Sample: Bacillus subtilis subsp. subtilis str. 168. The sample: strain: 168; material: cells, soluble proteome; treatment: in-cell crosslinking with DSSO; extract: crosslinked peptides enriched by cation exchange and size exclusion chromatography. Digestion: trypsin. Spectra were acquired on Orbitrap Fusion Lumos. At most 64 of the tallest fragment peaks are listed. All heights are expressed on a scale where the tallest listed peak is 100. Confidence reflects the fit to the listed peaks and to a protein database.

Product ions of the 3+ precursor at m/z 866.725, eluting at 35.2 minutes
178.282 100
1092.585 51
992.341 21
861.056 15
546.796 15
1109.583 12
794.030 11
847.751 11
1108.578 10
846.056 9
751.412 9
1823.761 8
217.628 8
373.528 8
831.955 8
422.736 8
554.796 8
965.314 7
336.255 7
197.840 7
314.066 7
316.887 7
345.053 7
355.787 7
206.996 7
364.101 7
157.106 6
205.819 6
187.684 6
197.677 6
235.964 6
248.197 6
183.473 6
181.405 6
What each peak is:
751.412: y6
1092.585: y9
546.796: y9++
992.341: b8
861.056: prec-NH3+++
Top hit: YGHNEM(+15.99)DEPSTTQPMLYDAVRK - 60%; or none of these - 40%
Neutral mass: 2597.153 Da